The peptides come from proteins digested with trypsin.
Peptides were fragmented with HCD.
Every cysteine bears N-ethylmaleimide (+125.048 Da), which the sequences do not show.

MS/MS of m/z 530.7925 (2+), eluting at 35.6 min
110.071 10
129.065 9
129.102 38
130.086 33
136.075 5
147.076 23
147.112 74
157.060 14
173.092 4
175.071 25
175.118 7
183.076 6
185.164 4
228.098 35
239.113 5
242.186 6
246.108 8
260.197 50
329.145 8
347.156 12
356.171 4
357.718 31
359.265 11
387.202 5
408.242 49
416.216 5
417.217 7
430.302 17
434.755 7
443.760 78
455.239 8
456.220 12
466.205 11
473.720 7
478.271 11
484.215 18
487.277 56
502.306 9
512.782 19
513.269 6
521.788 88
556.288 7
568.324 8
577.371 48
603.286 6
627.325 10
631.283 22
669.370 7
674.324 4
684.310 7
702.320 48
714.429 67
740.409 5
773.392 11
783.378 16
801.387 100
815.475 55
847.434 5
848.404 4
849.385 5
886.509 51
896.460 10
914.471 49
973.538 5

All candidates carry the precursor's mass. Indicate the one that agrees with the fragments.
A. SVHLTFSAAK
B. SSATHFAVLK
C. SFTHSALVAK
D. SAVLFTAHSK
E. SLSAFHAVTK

B.

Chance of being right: 99%
Assignments: 110.071 immonium H; 129.102 y1-H2O; 130.086 y1-NH3; 147.076 a2; 147.112 y1; 157.060 b2-H2O; 173.092 int. AT; 175.071 b2; 228.098 b3-H2O; 239.113 int. TH; 242.186 y2-H2O; 246.108 b3; 260.197 y2; 329.145 b4-H2O; 347.156 b4; 356.171 int. HFA; 357.718 y6^2+; 359.265 y3; 408.242 y7^2+; 430.302 y4; 434.755 y8-H2O^2+; 443.760 y8^2+; 455.239 int. HFAV; 456.220 a5; 466.205 b5-H2O; 478.271 y9-H2O^2+; 484.215 b5; 487.277 y9^2+; 521.788 precursor-H2O^2+; 577.371 y5; 603.286 a6; 631.283 b6; 674.324 a7; 684.310 b7-H2O; 702.320 b7; 714.429 y6; 773.392 a8; 783.378 b8-H2O; 801.387 b8; 815.475 y7; 886.509 y8; 896.460 b9-H2O; 914.471 b9; 973.538 y9